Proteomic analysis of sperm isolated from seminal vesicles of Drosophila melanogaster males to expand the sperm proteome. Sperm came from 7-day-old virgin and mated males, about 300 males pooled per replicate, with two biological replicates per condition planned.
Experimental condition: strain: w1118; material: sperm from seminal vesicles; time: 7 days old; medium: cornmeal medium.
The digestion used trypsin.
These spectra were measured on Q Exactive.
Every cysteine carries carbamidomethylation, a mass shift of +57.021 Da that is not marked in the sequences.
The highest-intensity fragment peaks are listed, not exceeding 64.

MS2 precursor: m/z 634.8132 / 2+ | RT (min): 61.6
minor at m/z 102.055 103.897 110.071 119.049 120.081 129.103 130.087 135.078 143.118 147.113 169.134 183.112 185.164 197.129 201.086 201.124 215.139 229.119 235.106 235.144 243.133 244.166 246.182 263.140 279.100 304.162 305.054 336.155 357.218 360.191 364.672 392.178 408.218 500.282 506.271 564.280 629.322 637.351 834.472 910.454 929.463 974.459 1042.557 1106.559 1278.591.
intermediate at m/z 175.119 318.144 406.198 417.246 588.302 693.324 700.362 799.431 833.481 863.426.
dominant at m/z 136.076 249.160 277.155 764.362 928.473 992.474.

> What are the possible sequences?
YLEVAEM(ox)LER (secure)

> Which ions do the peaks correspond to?
imm. Y = 136.076, a2 = 249.160, y8-CH4SO = 928.473, y8 = 992.474, b2 = 277.155, y6 = 764.362, y6-CH4SO = 700.362, y7 = 863.426, y7-CH4SO = 799.431, b3 = 406.198, y5 = 693.324, y1 = 175.119, y3 = 417.246, internal-LE = 243.133, internal-EV-CO = 201.124, y5-CH4SO = 629.322, internal-EV = 229.119, imm. E = 102.055, y8-H2O = 974.459, y4 = 564.280, y4-CH4SO = 500.282, y2 = 304.162, internal-LE-CO = 215.139, internal-AE = 201.086

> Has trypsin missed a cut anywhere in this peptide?
Missed sites: 0.